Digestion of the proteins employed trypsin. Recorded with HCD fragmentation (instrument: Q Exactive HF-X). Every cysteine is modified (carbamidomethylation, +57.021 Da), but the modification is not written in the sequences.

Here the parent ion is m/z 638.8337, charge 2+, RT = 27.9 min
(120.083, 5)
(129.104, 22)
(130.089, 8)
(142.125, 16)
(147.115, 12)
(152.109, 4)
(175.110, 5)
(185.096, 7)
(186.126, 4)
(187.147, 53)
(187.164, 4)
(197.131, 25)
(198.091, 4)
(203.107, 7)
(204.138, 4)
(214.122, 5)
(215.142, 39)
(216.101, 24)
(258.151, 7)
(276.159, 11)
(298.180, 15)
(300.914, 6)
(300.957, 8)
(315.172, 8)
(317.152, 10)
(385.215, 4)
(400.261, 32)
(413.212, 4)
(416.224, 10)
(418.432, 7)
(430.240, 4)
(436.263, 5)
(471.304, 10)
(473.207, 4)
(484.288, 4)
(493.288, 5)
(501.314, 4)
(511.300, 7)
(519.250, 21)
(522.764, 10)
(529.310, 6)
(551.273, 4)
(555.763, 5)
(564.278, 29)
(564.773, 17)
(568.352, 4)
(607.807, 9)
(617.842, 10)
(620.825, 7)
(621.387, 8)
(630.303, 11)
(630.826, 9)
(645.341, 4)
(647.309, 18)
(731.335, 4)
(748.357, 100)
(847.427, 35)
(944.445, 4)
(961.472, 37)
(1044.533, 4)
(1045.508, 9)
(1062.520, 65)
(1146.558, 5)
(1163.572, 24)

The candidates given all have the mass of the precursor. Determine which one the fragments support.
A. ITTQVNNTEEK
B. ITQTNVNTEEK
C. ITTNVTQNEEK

C
b and y ions matched to peaks: 6 for A, 5 for B and 10 for C.

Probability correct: 0.99
Labelled peaks: y1-H2O at 129.10, y1-NH3 at 130.09, y1 at 147.12, internal TT-CO at 175.11, internal TT-H2O at 185.10, internal NV-CO at 186.13, a2 at 187.15, b2-H2O at 197.13, internal TN-H2O at 198.09, internal TT at 203.11, internal NV at 214.12, b2 at 215.14, internal TN at 216.10, y2-H2O at 258.15, y2 at 276.16, b3-H2O at 298.18, internal TNV at 315.17, internal TTN at 317.15, b4-NH3 at 413.21, b4 at 430.24, internal TQNE at 473.21, b5-H2O at 511.30, y4 at 519.25, y9-H2O^2 at 522.76, b5 at 529.31, y5 at 647.31, y6-NH3 at 731.34, y6 at 748.36, y7 at 847.43, y8-NH3 at 944.45, y8 at 961.47, y9 at 1062.52, y10 at 1163.57